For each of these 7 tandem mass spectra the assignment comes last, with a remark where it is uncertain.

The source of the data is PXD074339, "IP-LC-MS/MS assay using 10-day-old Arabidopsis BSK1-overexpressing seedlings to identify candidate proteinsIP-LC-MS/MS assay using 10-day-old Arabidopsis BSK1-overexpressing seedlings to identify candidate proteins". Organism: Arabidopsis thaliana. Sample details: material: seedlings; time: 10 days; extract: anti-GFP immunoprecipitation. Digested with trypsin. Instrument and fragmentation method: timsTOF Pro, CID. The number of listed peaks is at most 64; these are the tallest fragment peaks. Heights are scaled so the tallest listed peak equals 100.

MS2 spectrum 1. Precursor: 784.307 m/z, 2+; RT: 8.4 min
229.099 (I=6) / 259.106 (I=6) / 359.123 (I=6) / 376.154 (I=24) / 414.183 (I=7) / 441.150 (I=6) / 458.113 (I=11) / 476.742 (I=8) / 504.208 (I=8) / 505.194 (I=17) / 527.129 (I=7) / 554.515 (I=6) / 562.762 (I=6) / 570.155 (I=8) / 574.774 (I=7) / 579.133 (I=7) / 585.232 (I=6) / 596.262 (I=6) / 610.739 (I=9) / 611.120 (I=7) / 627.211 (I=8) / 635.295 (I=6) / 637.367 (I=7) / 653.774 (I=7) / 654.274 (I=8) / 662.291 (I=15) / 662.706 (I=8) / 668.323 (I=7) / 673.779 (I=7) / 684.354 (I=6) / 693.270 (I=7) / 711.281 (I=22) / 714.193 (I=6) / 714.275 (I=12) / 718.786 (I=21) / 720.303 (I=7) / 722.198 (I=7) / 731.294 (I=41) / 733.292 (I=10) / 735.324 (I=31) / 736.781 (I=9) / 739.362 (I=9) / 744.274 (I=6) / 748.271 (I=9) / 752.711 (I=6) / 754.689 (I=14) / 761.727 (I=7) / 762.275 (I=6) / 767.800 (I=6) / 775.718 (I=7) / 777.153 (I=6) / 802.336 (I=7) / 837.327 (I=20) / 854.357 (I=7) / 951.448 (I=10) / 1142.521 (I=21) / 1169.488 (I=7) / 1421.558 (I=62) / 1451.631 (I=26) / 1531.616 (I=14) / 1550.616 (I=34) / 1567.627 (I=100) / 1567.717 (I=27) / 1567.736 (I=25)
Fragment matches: {"y3 +NDQ": 376.154, "y4 +E": 505.194, "y6 +PE": 731.294, "y7 +A": 802.336, "y10 +PSR": 1142.521, "b3 +SNG": 259.106, "b8": 837.327, "b12++": 653.774, "b13 +D": 1421.558, "b13++": 711.281, "y3-NH3": 359.123, "y6-NH3": 714.275, "y10-H2O++": 562.762, "b7-H3PO4": 668.323, "b7-H2O": 748.271, "b8-H3PO4": 739.362, "b13-H3PO4++": 662.291, "prec-H3PO4++": 735.324, "prec": 1567.627, "b12++ iso1": 654.274}
Peptide matches:
  SNGS(ph)PSRAPEENDQ | 0.75

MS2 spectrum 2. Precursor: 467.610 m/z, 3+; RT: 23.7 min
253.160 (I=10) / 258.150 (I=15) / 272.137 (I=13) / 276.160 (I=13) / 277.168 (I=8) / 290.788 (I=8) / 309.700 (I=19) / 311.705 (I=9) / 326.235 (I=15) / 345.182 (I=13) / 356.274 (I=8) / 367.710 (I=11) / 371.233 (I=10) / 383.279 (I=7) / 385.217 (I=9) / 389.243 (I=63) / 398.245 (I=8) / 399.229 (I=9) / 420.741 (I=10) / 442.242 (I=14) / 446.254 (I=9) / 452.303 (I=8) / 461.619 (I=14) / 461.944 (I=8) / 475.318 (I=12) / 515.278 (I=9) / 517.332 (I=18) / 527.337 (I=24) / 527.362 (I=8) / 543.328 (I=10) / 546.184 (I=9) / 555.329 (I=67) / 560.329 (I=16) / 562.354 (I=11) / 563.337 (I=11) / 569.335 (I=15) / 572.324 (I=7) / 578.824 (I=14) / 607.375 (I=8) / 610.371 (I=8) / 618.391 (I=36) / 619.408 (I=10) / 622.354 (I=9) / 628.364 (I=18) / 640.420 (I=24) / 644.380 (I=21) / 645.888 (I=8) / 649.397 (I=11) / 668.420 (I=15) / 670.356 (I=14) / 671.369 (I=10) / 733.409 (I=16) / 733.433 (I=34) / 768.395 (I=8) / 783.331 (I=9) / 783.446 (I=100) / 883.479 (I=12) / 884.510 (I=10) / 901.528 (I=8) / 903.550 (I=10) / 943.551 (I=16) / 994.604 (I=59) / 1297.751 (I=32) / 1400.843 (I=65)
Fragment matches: {"y2 +EK": 276.160, "y3 +I": 389.243, "y4 +K": 517.332, "y5 +T": 618.391, "y5++": 309.700, "y6 +D": 733.409, "y11++": 644.380, "b3 +LIR": 383.279, "b5 +N(deam)G": 555.329, "b6 +L": 668.420, "b7 +D": 783.446, "b10++ +TKI": 563.337, "y2-H2O": 258.150, "y3-H2O": 371.233, "y10-H2O++": 578.824, "a5": 527.337, "a6": 640.420, "prec-NH3+++": 461.944, "int(DTK)": 345.182, "int(IRN(deam)G)": 442.242}
Peptide matches:
  LIRN(deam)GLDTKIEK | 0.95
Elemental formula: C61H109N17O20

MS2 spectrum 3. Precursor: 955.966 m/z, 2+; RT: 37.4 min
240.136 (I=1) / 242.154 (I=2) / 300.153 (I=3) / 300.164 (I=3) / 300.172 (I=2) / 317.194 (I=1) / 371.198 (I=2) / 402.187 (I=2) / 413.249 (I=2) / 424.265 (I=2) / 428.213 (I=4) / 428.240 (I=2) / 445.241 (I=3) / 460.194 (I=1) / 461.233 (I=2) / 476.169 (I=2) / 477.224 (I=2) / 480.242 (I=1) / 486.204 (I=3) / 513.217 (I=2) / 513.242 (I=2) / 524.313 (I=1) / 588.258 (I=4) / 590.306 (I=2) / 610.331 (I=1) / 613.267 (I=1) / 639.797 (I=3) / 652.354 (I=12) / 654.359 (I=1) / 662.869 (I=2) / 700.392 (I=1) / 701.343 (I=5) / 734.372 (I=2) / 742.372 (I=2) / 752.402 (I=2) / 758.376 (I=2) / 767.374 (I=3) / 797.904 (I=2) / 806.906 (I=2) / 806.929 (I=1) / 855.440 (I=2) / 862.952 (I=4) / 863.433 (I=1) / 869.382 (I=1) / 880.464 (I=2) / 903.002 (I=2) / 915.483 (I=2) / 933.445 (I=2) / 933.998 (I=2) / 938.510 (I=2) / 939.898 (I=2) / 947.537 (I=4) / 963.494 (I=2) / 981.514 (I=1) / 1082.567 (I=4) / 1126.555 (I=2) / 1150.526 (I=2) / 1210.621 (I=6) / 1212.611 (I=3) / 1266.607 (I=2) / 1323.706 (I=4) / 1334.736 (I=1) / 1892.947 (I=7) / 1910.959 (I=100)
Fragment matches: {"y4": 652.354, "y5 +D": 767.374, "y6 +L": 880.464, "y7 +T": 981.514, "y8 +T": 1082.567, "y10 +GA": 1210.621, "y11 +I": 1323.706, "y12++ +C(cam)": 742.372, "y14++ +LQ": 862.952, "b3 +GEL": 300.153, "b4 +Q": 428.213, "b5 +C(cam)": 588.258, "b6 +I": 701.343, "y6-NH3": 863.433, "y7-H2O": 963.494, "y13-NH3++": 797.904, "b11-H2O": 1126.555, "prec": 1910.959}
Peptide matches:
  GELQC(cam)IGATTLDE(cam)YRK | 0.60
  GELQC(cam)IGATTLDEYRK(cam) | 0.10
These differ only in where the modification sits.

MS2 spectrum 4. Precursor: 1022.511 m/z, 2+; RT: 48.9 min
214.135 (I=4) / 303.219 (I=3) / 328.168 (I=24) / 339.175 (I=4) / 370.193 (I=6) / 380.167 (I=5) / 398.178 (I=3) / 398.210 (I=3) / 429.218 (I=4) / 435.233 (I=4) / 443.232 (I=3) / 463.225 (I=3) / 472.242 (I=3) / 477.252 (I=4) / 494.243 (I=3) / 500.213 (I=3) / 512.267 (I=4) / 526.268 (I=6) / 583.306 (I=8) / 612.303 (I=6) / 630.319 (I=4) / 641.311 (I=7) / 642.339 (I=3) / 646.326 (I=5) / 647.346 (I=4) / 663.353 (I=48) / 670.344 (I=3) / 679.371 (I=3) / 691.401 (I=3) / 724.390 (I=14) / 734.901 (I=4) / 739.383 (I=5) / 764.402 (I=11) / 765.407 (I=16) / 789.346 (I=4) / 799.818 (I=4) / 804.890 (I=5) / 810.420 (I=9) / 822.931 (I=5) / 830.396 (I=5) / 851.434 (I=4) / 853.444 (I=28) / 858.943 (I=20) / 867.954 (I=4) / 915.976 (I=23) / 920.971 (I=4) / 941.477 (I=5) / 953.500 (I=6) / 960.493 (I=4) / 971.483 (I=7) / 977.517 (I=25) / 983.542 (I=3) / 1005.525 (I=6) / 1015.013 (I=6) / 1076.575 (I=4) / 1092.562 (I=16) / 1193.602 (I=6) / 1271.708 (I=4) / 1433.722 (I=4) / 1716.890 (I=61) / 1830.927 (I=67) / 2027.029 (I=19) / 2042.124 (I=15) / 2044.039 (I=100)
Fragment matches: {"y6": 663.353, "y7 +T": 764.402, "y10 +GGV": 977.517, "y11 +D": 1092.562, "y14 +IEV": 1433.722, "y15++ +W": 810.420, "y16 +P": 1716.890, "y16++": 858.943, "y17 +N": 1830.927, "y17++": 915.976, "b3 +(cam)-GVN": 328.168, "b6 +PWI": 724.390, "b7 +E": 853.444, "y4-H2O": 477.252, "y6-NH3": 646.326, "y10-NH3": 960.493, "prec": 2044.039, "int(WIE)": 429.218}
Peptide matches:
  (cam)-GVNPWIEVDGGVTPANAYK | 0.40

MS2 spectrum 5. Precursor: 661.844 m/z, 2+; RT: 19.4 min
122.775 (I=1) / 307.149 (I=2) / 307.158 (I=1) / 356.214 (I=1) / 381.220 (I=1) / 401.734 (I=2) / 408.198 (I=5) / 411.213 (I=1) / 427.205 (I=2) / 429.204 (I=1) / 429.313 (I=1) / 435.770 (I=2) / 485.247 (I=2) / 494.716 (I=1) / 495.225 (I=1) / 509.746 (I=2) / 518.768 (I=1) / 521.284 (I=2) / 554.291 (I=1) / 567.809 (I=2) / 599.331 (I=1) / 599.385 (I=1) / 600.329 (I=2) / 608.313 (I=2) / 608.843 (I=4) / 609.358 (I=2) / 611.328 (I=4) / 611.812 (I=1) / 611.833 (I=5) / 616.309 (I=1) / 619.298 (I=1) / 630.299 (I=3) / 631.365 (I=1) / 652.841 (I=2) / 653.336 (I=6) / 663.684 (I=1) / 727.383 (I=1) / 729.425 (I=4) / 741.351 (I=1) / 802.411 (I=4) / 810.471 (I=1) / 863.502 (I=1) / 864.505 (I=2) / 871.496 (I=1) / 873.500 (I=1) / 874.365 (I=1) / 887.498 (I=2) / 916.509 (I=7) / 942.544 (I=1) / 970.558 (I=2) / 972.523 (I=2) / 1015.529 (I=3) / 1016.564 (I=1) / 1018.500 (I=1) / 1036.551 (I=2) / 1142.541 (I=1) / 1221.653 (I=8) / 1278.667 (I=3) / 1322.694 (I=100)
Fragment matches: {"y2 +C(cam)K": 307.149, "y3 +T": 408.198, "y4 +I": 521.284, "y5 +S": 608.313, "y7 +RV": 863.502, "y10++ +VGD": 567.809, "y11 +S": 1221.653, "y11++": 611.328, "b6": 616.309, "b8 +VS": 802.411, "b10 +IT": 1016.564, "y9-NH3": 1018.500, "prec-H2O++": 652.841, "prec-NH3++": 653.336, "prec": 1322.694, "y11++ iso1": 611.833}
Peptide matches:
  TSVGDRVSITC(cam)K | 0.90
Elemental formula: C53H95N17O20S

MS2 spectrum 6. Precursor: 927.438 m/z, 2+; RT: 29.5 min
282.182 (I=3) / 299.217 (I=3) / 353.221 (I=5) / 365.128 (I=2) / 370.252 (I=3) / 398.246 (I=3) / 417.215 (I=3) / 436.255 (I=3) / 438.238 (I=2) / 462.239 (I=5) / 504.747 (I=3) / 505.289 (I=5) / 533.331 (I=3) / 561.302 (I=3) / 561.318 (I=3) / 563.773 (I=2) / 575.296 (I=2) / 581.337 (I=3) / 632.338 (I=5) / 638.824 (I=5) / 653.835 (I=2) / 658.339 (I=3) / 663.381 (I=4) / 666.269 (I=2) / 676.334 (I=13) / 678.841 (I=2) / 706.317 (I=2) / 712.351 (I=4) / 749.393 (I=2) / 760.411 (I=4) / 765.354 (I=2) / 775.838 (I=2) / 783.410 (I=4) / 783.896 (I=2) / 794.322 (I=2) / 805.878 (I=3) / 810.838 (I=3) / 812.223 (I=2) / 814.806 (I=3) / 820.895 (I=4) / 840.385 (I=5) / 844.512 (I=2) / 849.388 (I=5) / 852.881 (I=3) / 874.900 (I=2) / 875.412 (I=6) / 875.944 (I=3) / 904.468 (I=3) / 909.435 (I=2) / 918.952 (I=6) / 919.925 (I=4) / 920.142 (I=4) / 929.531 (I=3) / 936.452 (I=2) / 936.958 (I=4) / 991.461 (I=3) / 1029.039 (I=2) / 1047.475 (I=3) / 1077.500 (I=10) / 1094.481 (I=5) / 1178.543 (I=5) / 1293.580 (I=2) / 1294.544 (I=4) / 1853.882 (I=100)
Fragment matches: {"y5": 632.338, "y6 +Q": 760.411, "y7 +D": 875.412, "y9 +SD": 1077.500, "y10 +T": 1178.543, "y11 +D": 1293.580, "y15++": 849.388, "b4": 398.246, "b5 +Y": 561.318, "b6 +D": 676.334, "b10": 1094.481, "b15++": 840.385, "b6-H2O": 658.339, "a3": 299.217, "prec": 1853.882}
Peptide matches:
  RGLAYDTSDDQQDITR | 0.99
Elemental formula: C75H120N24O31

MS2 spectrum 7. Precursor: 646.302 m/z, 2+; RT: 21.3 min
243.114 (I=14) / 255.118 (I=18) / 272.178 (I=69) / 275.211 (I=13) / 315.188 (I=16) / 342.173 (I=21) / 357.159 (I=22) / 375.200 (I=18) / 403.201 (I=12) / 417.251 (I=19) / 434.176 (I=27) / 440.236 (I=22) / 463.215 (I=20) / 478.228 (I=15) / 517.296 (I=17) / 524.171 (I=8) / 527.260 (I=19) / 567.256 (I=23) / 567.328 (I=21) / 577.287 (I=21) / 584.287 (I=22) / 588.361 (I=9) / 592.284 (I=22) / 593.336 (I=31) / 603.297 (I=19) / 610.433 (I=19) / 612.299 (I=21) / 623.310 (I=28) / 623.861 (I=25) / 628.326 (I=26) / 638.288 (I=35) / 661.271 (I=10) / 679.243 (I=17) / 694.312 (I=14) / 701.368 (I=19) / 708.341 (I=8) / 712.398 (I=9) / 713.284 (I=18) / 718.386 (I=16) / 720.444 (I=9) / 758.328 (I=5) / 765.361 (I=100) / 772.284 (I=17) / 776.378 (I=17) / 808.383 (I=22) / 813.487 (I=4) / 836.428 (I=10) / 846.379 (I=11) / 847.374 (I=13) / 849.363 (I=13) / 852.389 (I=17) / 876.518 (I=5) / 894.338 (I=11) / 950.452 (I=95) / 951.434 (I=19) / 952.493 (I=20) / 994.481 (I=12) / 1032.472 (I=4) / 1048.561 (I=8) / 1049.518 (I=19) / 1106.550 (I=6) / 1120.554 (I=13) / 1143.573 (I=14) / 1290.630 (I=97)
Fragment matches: {"y2 +PR": 272.178, "y6": 708.341, "y7 +G": 765.361, "y9 +NA": 950.452, "y10 +V": 1049.518, "y11 +A": 1120.554, "b2 +(cam)-NA": 243.114, "b5 +VNA": 527.260, "b6 +G": 584.287, "b6-NH3": 567.256}
Peptide matches:
  (cam)-NAVNAGFSSDPR | 0.40